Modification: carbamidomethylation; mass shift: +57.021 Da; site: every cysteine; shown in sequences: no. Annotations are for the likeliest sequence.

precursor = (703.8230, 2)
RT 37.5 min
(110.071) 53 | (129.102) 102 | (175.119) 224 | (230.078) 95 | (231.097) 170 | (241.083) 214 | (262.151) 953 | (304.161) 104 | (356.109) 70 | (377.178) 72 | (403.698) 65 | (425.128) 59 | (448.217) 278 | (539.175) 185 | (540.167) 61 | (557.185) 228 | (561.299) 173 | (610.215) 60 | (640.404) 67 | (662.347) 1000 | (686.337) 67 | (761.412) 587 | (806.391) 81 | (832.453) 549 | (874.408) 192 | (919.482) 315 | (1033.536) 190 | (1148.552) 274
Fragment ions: y6 at 662.347; y2 at 262.151; y7 at 761.412; y8 at 832.453; y9 at 919.482; y4 at 448.217; y11 at 1148.552; b5-H2O at 557.185; y1 at 175.119; b2-H2O at 241.083; y10 at 1033.536; y5 at 561.299; a2 at 231.097; internal DN at 230.078; y3 at 377.178; b3-H2O at 356.109
Shortlist:
1) EEDNSAVTIADSR (prob. 0.99)
Modifications: none | Elemental formula: C55H91N17O26 | Error: -0.5 ppm | Explained intensity: 83% | From protein: phenylalanine--tRNA ligase (LOC101268498, A0A3Q7E8X9) | Residues: 475-487 | Species: Solanum lycopersicum | Observed mass: 1405.631 Da | Residues the ladder does not order: none

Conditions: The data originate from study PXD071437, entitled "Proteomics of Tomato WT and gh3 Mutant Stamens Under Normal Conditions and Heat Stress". The material is from Solanum lycopersicum. Recorded for this sample: strain: Micro-Tom; material: stamens from 10 mm floral buds. Proteins were cut into peptides with trypsin. Instrument = Q Exactive.